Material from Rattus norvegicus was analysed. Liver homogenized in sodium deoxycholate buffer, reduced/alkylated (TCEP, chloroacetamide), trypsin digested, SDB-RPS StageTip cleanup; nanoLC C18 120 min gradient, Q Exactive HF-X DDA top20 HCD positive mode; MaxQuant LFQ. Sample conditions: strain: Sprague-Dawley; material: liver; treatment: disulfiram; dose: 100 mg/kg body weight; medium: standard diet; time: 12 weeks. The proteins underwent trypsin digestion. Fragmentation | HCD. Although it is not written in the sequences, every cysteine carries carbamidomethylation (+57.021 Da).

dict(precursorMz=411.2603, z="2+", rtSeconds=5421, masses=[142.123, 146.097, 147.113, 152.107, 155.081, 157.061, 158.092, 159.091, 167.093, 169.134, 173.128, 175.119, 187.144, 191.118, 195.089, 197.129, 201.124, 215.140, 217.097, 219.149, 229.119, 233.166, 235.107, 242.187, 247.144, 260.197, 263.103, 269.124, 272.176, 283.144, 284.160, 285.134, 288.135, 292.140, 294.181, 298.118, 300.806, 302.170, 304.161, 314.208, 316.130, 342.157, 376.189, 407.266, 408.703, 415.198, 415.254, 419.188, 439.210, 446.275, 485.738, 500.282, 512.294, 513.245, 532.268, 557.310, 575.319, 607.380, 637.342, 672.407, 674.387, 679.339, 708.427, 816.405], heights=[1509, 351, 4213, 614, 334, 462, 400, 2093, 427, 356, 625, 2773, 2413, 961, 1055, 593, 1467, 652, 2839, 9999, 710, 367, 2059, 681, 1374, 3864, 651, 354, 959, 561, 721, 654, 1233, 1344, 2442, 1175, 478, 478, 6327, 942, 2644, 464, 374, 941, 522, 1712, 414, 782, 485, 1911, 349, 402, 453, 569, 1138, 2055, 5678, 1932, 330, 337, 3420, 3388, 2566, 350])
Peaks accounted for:
ion	m/z
y1 +K	147.113
y2 +F	294.181
y3 +L	407.266
y5 +SI	607.380
y6 +T	708.427
b2 +LT	215.140
b3 +S	302.170
b4 +I	415.254
b2-H2O	197.129
b3-H2O	284.160
a2	187.144
Proposed sequence: LTSILFK (0.98)
Formula: C40H68N8O10 | Monoisotopic mass: 820.5058 Da | Mass error: +0.3 ppm | Explained intensity: 18% | Order not fixed by the main ion series: none